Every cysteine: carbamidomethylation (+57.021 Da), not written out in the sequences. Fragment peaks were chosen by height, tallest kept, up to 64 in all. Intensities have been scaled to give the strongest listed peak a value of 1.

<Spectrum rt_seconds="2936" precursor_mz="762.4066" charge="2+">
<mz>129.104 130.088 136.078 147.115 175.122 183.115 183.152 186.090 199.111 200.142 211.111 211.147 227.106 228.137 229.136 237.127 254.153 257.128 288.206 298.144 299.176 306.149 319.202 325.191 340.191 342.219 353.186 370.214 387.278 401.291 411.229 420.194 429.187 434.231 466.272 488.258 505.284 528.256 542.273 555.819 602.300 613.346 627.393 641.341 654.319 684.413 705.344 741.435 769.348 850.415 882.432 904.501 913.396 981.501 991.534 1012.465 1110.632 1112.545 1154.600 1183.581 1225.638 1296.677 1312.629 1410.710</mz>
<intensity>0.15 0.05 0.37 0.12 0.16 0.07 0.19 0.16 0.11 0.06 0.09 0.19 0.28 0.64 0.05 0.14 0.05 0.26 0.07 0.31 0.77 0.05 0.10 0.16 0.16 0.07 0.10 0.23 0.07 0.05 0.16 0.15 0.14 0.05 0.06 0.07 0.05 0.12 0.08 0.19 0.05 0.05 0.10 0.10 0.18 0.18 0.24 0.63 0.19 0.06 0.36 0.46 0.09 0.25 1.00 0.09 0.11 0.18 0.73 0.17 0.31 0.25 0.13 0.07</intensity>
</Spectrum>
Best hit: INAAYSYGGPELLR, 0.99
PTMs: none | Monoisotopic mass: 1522.7780 Da | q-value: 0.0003 | Precursor neutral mass: 1522.799 Da
Annotated peaks: {"imm Y": 136.078, "y1": 175.122, "int(NA)": 186.090, "int(PE-CO)": 199.111, "a2": 200.142, "b2-NH3": 211.111, "int(PE)": 227.106, "b2": 228.137, "int(NAA)": 257.128, "y2": 288.206, "b3": 299.176, "int(AAY)": 306.149, "a4": 342.219, "b4-NH3": 353.186, "b4": 370.214, "y3": 401.291, "int(NAAY)": 420.194, "b6-H2O": 602.300, "y5": 627.393, "y6": 684.413, "y7": 741.435, "y8": 904.501, "y9": 991.534, "y10": 1154.600, "y11": 1225.638, "y12": 1296.677, "y13": 1410.710}
Apparently also in the isolation window: LPEAMVIDGYDTAK (2+), giving y1 147.115, b2 211.147, y3 319.202, b3 340.191, b4 411.229, y4 434.231, b5 542.273, b6 641.341, y6 654.319, y7 769.348, y8 882.432, y9 981.501, y10 1112.545, y11 1183.581, y12 1312.629

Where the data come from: Sample conditions: material: bacterial cells; medium: meat simulation medium; time: exponential growth phase. The sample was digested using trypsin. Fragmentation: HCD; instrument: Q Exactive HF-X.